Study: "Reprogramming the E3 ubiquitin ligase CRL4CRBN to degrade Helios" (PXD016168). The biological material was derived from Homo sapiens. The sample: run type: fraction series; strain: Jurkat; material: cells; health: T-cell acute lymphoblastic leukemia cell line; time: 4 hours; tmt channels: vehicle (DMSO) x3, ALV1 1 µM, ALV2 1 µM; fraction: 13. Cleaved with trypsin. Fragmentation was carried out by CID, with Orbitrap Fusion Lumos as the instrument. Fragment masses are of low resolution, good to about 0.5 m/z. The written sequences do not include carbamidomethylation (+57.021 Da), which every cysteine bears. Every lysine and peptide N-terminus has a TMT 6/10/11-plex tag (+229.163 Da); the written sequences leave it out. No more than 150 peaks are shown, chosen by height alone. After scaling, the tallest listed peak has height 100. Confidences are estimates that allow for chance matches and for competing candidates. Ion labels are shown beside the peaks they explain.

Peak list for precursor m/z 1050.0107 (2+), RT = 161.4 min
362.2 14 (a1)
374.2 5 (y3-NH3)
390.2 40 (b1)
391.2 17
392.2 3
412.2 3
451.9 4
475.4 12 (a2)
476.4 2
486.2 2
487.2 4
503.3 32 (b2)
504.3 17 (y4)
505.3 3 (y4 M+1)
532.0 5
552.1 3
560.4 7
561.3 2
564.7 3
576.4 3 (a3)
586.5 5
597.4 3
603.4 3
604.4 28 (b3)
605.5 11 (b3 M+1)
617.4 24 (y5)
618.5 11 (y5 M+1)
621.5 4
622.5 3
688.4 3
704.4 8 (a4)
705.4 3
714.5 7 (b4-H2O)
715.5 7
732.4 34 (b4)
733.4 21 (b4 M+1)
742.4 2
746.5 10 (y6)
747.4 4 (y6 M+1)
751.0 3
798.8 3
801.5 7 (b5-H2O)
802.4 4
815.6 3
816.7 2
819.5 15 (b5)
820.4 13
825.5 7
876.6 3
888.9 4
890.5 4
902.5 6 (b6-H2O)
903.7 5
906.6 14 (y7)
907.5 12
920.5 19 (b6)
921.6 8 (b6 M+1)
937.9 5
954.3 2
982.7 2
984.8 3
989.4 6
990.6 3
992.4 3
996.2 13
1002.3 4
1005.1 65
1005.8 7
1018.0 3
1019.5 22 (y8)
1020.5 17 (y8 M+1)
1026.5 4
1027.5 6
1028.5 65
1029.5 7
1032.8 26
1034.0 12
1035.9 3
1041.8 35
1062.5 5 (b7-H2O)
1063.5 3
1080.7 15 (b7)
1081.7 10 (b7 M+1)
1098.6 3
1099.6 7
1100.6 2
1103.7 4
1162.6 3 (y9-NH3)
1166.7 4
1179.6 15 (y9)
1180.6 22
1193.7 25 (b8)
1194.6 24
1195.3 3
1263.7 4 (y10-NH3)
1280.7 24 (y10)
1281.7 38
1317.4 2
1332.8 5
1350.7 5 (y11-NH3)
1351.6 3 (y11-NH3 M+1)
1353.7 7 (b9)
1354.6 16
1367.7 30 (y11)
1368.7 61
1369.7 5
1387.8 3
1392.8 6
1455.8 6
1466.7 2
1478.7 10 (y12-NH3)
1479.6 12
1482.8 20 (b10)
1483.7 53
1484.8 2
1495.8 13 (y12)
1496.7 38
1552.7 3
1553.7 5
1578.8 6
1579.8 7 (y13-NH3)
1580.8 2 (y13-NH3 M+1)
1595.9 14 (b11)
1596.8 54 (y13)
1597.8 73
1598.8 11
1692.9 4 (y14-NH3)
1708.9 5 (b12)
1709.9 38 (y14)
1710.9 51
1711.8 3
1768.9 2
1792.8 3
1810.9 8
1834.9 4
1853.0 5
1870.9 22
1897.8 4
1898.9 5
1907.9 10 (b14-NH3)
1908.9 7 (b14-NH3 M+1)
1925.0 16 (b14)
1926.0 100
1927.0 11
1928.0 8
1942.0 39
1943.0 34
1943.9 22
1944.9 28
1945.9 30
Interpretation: CLTQSTCLCELLTDR
Match confidence: firm
Lower-ranked matches: -
Mods: only the fixed ones | Elemental formula: C82[13C]4H148N23[15N]O30S3 | Calculated monoisotopic mass: 2098.0060 Da | Precursor mass error: +0.4 ppm | Explained intensity: 38% | From protein: FHF complex subunit HOOK interacting protein 2A (FHIP2A, Q5W0V3) | Protein positions: 298-312 | Protein's organism: Homo sapiens